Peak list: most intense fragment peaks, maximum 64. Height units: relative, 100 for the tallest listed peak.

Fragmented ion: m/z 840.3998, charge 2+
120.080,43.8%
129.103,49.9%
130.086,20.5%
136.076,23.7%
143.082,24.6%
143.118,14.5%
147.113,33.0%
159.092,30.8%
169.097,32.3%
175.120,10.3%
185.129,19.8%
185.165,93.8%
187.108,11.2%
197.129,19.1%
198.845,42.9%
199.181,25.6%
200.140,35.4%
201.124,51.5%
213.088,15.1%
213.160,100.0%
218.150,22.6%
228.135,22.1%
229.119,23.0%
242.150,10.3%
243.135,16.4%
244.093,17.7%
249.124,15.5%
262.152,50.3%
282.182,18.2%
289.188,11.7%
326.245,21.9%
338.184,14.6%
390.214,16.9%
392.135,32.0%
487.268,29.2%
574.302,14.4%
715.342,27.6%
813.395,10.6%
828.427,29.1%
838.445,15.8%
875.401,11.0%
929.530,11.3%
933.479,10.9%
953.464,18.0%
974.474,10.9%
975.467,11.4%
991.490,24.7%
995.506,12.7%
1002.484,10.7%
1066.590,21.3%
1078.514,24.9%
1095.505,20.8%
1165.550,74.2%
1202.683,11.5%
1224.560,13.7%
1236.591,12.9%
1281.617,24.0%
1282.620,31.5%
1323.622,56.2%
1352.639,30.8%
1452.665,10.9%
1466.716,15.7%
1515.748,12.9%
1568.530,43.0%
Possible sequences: {"DLQSASSYIFTEYR": 0.99}
Chemical formula: C75H110N18O26
Mass error: +0.7 ppm
From protein: Large ribosomal subunit protein uL10 (rplJ, A0A0B7GYU5)
Residues: 22-35
Measured neutral mass: 1678.785 Da
Fragment annotation: 1165.550 (y9), 1323.622 (y11), 201.124 (a2), 120.080 (immonium F), 828.427 (y6), 715.342 (y5), 1078.514 (y8), 991.490 (y7), 136.076 (immonium Y), 229.119 (b2), 1095.505 (b10-NH3), 338.184 (y2), 1236.591 (y10), 175.120 (y1)
Probable co-eluting peptide: AAVDGTC(cam)SIEGDEFHDIDIAIAAK (3+, m/z 840.07): 143.082 (b2), 147.113 (y1), 218.150 (y2), 242.150 (b3), 289.188 (y3), 929.530 (y9), 1066.590 (y10)

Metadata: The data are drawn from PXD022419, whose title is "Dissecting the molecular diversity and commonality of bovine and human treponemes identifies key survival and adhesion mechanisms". The sample: organism: Treponema phagedenis; material: cell pellet. Proteolytic enzyme: trypsin. The mass spectrometer used for acquisition was Q Exactive.